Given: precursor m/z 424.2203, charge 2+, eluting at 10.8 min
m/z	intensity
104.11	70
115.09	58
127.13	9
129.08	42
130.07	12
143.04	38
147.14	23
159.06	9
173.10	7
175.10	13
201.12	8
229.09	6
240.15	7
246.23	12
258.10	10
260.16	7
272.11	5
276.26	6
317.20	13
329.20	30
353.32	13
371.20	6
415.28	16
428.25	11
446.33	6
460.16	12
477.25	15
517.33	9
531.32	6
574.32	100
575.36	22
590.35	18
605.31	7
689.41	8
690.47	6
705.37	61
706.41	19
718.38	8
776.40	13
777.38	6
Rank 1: AAMGAEAVK, 99%
Formula: C35H62N10O12S
Calculated monoisotopic mass: 846.4269 Da
Precursor mass error: -1.1 ppm
Cleavages seen: 8 of 8
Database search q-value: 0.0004
From protein: DNA-directed RNA polymerase subunit beta' (rpoC, B8I5N3)
Observed mass: 846.426 Da
Fragment annotation:
Imm-M 104.11
a(2) 115.09
y(1)-H2O 129.08
b(2) 143.04
y(1) 147.14
y(2)-NH3 229.09
y(2) 246.23
y(3) 317.20
y(7)²⁺ 353.32
precursor-H2O²⁺ 415.28
y(4)-H2O 428.25
y(4) 446.33
y(5) 517.33
b(6) 531.32
y(6) 574.32
y(6) isotope 575.36
y(7) 705.37
y(7) isotope 706.41
y(8) 776.40
y(8) isotope 777.38

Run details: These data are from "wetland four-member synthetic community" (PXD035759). Sample conditions: organism: Ruminiclostridium cellulolyticum + Desulfovibrio vulgaris + Methanospirillum hungatei + Methanosaeta concilii; strain: H10 + Hildenborough + JF-1 + GP6; material: cells (quad-culture cell pellet); medium: modified VM medium with 10 g/L cellulose. Protease used: trypsin. Fragmentation was carried out by HCD, with LTQ Orbitrap Elite as the instrument. Low-resolution MS/MS; allow 0.5 m/z on fragment masses.